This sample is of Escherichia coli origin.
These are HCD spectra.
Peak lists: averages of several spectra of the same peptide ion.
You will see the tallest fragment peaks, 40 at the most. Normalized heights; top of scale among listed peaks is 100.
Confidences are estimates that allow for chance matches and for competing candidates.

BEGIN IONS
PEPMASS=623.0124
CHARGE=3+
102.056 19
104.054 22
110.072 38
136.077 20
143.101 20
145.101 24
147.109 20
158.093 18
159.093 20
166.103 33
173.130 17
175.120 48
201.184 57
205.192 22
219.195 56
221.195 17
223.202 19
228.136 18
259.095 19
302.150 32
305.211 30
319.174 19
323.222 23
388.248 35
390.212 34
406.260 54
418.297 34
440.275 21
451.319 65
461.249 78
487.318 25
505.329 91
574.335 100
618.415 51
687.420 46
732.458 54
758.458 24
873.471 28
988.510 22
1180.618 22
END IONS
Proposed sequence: [iTRAQ8plex]-TVINFDN[Deamidated]AIIAAGSR
Match confidence: 0.99
Share of listed intensity explained: 57%
From protein: Dihydrolipoyl dehydrogenase (lpdA, P0A9P0)
Taxon: Escherichia coli
Residues whose order the peaks leave open: G13-S14
Fragment annotation: 158.093 y1-NH3, 175.120 y1, 228.136 internal IN, 302.150 y3-NH3, 305.211 intact tag, 319.174 y3, 390.212 y4, 406.260 b1, 461.249 y5, 487.318 b2-H2O, 505.329 b2, 574.335 y6, 618.415 b3, 687.420 y7, 732.458 b4, 758.458 y8, 873.471 y9, 988.510 y10, 1180.618 b8